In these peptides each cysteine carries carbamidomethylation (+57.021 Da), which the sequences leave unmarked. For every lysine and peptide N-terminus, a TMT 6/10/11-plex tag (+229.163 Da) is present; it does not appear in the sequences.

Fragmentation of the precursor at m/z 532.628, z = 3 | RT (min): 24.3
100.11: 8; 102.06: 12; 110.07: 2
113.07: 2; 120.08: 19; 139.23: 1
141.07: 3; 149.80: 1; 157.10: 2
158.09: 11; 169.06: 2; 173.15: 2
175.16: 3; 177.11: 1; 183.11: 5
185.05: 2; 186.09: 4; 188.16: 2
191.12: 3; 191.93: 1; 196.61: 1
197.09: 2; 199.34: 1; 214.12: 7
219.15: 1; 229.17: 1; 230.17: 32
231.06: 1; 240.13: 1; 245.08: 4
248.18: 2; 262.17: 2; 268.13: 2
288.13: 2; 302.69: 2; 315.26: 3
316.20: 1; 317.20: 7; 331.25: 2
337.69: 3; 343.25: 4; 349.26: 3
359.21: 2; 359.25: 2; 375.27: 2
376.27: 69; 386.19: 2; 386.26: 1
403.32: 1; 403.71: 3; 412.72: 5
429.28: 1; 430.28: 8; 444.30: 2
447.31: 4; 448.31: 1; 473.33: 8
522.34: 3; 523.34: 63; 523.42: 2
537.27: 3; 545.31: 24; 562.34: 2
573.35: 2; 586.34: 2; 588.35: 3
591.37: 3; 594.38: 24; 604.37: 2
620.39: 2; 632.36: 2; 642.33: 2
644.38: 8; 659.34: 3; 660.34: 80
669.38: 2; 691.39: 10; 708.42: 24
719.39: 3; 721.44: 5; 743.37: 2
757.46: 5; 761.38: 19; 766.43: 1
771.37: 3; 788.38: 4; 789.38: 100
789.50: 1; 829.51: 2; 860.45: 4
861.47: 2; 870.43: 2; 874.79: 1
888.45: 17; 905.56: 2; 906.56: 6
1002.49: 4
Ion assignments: 102.06 (immonium E); 120.08 (immonium F); 158.09 (int NA-CO); 186.09 (int NA); 214.12 (int VN); 230.17 (tag ion); 231.06 (int DD); 245.08 (int DE); 262.17 (y2++); 317.20 (b1); 359.25 (y1-NH3); 376.27 (y1); 430.28 (b2); 523.34 (y2); 545.31 (b3); 594.38 (y3); 642.33 (b4-H2O); 660.34 (b4); 691.39 (y4-NH3); 708.42 (y4); 761.38 (a5); 771.37 (b5-H2O); 789.38 (b5); 860.45 (a6); 870.43 (b6-H2O); 888.45 (b6); 1002.49 (b7)
Leading candidate: SLDDEVNAFK (confident, 99%)
Mods: only the fixed ones; Chemical formula: C65[13C]8H116N14[15N]2O23; Calculated mass: 1594.8608 Da; Matched intensity: 76%; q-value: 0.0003; Observed mass: 1594.862 Da; Stretches of unproven order: none

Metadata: Organism of origin: Gallus gallus. Peptides were generated by digestion with trypsin. The instrument in this experiment was Q Exactive Plus; ions were fragmented by HCD.